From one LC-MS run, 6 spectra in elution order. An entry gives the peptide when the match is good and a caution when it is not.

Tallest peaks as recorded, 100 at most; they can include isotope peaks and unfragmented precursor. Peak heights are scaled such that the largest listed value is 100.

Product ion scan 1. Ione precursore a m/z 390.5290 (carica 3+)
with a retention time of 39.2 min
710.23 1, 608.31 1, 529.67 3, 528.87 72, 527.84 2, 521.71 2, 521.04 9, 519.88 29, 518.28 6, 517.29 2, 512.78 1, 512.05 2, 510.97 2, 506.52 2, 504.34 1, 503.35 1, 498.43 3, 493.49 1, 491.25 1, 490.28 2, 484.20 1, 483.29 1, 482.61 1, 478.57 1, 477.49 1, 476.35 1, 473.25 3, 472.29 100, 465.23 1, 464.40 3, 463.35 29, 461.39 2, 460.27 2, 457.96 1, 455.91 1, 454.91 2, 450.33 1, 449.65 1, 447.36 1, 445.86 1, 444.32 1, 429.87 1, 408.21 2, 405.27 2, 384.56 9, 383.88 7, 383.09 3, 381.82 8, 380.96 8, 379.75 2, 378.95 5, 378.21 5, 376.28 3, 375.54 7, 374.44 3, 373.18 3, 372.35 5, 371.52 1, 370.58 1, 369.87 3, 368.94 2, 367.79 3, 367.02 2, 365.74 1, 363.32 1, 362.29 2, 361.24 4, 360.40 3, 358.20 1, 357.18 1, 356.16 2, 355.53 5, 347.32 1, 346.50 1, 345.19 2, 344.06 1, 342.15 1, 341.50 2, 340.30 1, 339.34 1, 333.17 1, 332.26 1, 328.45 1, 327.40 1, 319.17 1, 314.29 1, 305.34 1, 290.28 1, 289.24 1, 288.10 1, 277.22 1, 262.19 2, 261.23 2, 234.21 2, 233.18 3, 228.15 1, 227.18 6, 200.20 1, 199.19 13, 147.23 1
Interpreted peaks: 472.29 = y8^2, 528.87 = y9^2, 463.35 = y8-18^2, 519.88 = y9-18^2, 199.19 = a2, 384.56 = precursor-18^3, 227.18 = b2, 361.24 = y3, 460.27 = y4, 362.29 = y3+i
Potential peptides:
1. LLSNDEVTIK plus a calcium ion in place of two protons (+37.947 Da), site not determined 90%

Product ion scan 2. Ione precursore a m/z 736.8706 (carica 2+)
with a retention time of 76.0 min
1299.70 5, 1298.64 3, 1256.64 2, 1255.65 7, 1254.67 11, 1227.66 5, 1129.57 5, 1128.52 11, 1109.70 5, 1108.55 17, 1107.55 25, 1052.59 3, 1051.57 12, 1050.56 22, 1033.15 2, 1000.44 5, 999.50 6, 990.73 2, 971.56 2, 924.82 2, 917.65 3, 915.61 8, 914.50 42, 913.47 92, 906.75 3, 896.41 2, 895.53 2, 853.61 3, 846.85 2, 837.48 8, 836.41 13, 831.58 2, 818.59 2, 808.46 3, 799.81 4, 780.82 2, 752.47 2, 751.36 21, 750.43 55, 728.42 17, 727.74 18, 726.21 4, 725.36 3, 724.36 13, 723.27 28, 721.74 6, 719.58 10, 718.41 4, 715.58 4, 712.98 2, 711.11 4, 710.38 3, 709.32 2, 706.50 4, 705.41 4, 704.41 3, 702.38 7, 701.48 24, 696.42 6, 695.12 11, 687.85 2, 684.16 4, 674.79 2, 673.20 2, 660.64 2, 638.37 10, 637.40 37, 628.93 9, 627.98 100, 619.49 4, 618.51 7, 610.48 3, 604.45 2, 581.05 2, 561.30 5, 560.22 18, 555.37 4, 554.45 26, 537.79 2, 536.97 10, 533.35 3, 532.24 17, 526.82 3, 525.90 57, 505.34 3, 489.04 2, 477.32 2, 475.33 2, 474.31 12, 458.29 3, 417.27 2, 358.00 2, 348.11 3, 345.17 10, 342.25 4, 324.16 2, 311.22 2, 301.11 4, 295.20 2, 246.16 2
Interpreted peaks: none
Potential peptides: no peptide assigned

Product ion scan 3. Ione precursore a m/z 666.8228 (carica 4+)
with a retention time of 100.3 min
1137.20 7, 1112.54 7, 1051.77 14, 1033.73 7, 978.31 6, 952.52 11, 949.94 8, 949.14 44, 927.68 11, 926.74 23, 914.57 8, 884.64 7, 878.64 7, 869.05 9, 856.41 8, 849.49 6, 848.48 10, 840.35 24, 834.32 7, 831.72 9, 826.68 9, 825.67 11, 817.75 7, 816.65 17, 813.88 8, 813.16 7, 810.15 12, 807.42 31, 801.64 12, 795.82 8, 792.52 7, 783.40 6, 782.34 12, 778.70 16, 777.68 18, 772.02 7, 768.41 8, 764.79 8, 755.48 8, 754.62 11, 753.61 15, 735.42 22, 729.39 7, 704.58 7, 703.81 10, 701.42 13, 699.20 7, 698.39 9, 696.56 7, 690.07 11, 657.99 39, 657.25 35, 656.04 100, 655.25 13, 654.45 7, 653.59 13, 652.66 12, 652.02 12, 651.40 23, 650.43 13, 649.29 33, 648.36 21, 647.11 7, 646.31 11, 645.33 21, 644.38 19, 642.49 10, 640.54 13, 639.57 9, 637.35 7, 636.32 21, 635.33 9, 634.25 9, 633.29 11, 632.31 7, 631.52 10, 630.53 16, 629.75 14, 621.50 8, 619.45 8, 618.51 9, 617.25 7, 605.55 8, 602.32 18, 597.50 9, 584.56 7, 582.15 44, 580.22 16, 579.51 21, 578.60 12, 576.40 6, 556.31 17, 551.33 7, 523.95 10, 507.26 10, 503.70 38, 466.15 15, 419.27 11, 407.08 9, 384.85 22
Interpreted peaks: 949.14 = b16^2, 582.15 = y5, 503.70 = y13^3, 651.40 = y6-18, 926.74 = y16^2, 753.61 = b13^2, 1051.77 = y18^2, 629.75 = y11^2, 810.15 = b14^2, 703.81 = b12^2, 635.33 = b11^2, 869.05 = y15^2, 698.39 = y12^2, 768.41 = y7
Potential peptides:
1. VFNTTPDDLDLHVIYDVSHNIAK with a potassium ion in place of a proton (+37.956 Da); the site is not settled 90%

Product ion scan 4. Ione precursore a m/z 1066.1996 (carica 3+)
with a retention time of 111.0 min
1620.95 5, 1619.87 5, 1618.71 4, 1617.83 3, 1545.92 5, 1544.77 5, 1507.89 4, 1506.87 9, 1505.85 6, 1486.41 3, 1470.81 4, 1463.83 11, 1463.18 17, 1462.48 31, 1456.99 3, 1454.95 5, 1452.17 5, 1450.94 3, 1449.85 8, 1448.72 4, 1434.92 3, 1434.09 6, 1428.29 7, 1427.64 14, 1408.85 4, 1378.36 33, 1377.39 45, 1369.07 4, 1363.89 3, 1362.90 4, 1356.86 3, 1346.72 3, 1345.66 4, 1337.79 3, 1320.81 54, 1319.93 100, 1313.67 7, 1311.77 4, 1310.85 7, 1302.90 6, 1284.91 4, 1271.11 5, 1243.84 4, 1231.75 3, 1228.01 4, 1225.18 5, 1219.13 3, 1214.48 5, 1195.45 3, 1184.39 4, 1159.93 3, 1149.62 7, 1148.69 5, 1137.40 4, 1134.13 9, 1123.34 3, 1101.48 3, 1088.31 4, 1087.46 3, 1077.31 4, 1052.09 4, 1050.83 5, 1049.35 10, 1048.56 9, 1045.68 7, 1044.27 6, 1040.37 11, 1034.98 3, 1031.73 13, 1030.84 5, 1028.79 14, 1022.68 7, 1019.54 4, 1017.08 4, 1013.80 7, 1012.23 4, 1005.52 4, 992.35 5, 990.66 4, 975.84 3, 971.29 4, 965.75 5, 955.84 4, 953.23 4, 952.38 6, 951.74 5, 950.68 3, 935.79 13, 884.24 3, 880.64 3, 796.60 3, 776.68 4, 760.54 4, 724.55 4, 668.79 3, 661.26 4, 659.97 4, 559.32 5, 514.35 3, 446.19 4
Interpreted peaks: 1319.93 = y24^2, 1377.39 = y25^2, 1462.48 = y27^2, 1427.64 = y13-17, 1028.79 = y28^3, 1040.37 = y18-17^2, 1506.87 = b14-18, 1048.56 = y18^2, 559.32 = b5, 724.55 = y7, 1345.66 = y12, 1507.89 = b14-18+i, 1346.72 = y12+i, 1101.48 = b11, 514.35 = y5, 1231.75 = y11
Potential peptides:
1. IC(cam)GLDPSSTLGIYFEVVNQH(cam)NAPIPQGGR 65%

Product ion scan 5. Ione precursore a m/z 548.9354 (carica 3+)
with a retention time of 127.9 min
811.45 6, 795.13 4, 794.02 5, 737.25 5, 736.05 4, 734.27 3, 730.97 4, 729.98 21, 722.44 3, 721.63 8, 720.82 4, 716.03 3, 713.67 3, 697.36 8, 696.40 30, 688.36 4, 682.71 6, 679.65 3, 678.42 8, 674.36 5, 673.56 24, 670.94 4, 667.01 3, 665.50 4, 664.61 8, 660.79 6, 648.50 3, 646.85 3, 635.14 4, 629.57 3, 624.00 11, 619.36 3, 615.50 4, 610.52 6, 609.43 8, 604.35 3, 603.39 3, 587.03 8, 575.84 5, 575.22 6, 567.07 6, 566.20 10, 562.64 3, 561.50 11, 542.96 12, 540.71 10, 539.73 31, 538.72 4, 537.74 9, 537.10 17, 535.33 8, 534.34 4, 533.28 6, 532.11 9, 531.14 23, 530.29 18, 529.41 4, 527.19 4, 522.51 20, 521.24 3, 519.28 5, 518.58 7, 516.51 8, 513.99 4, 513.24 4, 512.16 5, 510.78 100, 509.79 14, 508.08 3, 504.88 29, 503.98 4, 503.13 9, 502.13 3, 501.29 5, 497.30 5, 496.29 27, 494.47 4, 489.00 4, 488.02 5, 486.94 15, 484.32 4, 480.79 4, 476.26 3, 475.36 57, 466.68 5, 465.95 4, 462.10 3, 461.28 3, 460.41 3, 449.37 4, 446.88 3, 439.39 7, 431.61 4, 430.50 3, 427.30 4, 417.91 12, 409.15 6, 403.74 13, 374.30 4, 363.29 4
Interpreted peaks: 475.36 = b9^2, 696.40 = y6, 496.29 = y4, 673.56 = y12^2, 531.14 = y9^2, 729.98 = y13^2, 509.79 = b10-18^2, 542.96 = precursor-18^3, 624.00 = y11^2, 566.20 = b6-18 or b11-18^2, 697.36 = y6+i, 609.43 = y5, 678.42 = y6-18, 497.30 = y4+i
Potential peptides:
1. DALVNAVIDSLSAYR plus a calcium ion in place of two protons (+37.947 Da), site not determined 90%

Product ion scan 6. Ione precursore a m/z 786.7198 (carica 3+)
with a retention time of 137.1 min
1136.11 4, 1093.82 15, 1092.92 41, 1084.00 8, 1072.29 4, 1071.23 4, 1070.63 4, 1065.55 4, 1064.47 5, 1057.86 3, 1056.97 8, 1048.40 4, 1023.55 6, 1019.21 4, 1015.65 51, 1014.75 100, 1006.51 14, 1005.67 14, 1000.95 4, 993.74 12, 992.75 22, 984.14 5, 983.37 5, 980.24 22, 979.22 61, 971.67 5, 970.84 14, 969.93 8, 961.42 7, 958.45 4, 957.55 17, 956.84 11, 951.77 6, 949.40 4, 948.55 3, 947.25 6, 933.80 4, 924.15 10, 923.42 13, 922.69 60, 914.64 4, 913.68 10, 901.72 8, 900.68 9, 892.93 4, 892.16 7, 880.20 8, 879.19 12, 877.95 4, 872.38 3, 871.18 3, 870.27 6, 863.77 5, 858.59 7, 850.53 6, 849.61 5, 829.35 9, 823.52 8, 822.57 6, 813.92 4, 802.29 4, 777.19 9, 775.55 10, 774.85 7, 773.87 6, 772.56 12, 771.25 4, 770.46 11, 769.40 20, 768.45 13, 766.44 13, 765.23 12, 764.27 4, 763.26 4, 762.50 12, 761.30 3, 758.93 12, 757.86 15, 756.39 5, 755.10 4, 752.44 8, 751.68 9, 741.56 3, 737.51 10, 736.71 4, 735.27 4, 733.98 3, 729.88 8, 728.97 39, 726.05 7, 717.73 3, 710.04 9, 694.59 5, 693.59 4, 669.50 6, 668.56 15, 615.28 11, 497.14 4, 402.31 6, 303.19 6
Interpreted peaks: none
Potential peptides: unidentified

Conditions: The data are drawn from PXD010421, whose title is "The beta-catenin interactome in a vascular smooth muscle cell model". The sample is from Rattus norvegicus. NP-40 lysates immunoprecipitated with anti-beta-catenin or rabbit serum on agarose beads, ammonium hydroxide elution, DTT/iodoacetamide, trypsin digestion; nanoLC C18 60 min gradient, Orbitrap Elite, CID MS/MS in ion trap. The sample: strain: A10 (ATCC CRL-1476); material: aortic vascular smooth muscle cells; medium: high glucose DMEM with 10% fetal bovine serum; treatment: rabbit serum control pull-down; extract: immunoprecipitate eluate. Protein cleavage by trypsin. The instrument in this experiment was LTQ Orbitrap Elite; ions were fragmented by CID. Fragment m/z values are accurate only to about 0.5.